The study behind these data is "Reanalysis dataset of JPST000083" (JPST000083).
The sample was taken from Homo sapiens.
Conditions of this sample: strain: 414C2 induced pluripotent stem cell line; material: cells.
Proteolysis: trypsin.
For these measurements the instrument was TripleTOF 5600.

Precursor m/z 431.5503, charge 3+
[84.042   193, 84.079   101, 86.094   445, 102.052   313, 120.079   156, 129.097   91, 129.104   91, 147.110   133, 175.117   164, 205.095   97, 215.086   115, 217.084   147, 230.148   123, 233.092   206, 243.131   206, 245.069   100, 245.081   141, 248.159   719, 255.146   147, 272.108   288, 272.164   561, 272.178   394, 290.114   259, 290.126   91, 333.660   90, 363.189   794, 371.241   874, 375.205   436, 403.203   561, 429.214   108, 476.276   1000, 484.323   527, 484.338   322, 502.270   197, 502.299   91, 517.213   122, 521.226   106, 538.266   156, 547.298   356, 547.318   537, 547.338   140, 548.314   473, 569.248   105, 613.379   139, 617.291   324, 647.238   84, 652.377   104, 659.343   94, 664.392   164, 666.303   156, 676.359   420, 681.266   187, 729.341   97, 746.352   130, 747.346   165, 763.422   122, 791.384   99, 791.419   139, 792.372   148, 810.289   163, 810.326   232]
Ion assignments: Imm-L/I = 86.09, y1-H2O = 129.10, y1 = 147.11, b2-H2O = 215.09, int DT = 217.08, y2-H2O = 230.15, b2 = 233.09, y2 = 248.16, b3-H2O = 272.11, b3 = 290.11, y3 = 363.19, a4 = 375.21, b4 = 403.20, y4 = 476.28, b5 = 502.27, y5 = 547.32, b6 = 617.29, y6 = 676.36, b7 = 746.35, y7 = 791.38
Likeliest peptide: MTGLVDEAIDTK (99%)
Precursor error: -3.0 ppm
Protein: Vinculin (VCL, P18206)
Residues: 709-720
Species: Homo sapiens
Measured neutral mass: 1291.629 Da
Order not shown by the fragments: M1-T2